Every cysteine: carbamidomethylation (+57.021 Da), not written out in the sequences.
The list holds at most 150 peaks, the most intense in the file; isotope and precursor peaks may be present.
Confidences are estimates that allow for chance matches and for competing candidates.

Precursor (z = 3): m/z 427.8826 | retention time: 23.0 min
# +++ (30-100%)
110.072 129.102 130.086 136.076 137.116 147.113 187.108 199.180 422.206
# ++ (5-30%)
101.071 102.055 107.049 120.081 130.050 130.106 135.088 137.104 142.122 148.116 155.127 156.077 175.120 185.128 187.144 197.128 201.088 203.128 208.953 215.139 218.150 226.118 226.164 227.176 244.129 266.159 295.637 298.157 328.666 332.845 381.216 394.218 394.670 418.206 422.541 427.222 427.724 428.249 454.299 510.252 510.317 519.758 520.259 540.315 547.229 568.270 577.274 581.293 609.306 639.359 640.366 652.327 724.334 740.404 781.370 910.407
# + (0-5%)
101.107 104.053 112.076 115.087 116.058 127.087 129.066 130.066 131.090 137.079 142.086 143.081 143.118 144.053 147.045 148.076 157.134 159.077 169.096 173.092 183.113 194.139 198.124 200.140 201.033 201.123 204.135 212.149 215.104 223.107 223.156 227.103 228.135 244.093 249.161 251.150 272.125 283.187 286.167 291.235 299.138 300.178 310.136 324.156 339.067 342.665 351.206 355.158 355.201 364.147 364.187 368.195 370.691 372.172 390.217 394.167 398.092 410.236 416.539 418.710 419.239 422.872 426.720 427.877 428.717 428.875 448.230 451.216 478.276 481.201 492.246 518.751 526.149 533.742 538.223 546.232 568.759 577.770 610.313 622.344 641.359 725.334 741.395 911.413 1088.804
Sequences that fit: {"KN[Deamidated]KEEAAEYAK": "almost certain"}
PTMs: deamidation on N2
Taxon: Homo sapiens
Annotation:
147.113  y1
218.150  y2
381.216  y3
510.252  y4
581.293  y5
652.327  y6
781.370  y7
910.407  y8
519.758  y9²⁺
577.274  y10²⁺
244.129  b2
451.216  b8²⁺
568.270  b10²⁺
129.102  y1-H2O
130.086  y1-NH3
200.140  y2-H2O
201.123  y2-NH3
364.187  y3-NH3
492.246  y4-H2O
568.759  y10-NH3²⁺
226.118  b2-H2O
227.103  b2-NH3
355.201  b3-NH3
342.665  b6-NH3²⁺
101.107  a1
422.206  precursor-NH3³⁺
272.125  internal EAA
364.147  internal AEY
102.055  imm(E)
136.076  imm(Y)
131.090  y1-NH3+i
137.079  imm(Y)+i
148.116  y1+i
422.541  precursor-NH3³⁺+i
422.872  precursor-NH3³⁺+2i
520.259  y9²⁺+i
911.413  y8+i

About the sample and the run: Material from Homo sapiens was analysed. The sample: material: formalin-fixed paraffin-embedded tumor tissue; clinical group: diffuse large B-cell lymphoma; mixed: patient tumor and super-SILAC cell line standard; extract: tryptic peptides, strong anion exchange fractionation. Digestion was done with trypsin. Fragmentation | HCD.